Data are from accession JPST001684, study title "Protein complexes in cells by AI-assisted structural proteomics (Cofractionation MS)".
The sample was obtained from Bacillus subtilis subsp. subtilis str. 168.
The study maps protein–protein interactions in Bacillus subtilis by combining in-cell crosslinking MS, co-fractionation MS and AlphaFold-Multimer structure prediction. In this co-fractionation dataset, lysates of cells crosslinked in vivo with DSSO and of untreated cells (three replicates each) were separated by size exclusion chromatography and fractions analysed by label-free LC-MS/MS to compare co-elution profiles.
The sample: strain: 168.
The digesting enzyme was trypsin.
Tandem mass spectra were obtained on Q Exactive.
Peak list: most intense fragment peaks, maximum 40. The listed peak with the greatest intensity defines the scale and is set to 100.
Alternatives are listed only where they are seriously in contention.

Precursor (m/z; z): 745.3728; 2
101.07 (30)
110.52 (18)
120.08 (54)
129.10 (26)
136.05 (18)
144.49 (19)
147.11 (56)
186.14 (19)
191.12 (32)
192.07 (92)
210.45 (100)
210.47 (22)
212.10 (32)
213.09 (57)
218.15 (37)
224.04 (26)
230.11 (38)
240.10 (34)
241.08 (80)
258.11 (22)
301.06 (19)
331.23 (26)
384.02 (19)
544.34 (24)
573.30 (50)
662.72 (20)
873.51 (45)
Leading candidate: QEETETDLNVLAK
Confidence: 99%
Formula: C62H104N16O26
Calculated mass: 1488.7308 Da
Explained intensity: 41%
Backbone bonds with an ion: 6 of 12
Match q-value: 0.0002
Protein: Uncharacterized protein YjoA (yjoA, O34334)
Observed mass: 1488.731 Da
Peak annotations:
101.07,a1
129.10,y1-H2O
147.11,y1
218.15,y2
230.11,a2
240.10,b2-H2O
241.08,b2-NH3
258.11,b2
331.23,y3
544.34,y5
873.51,y8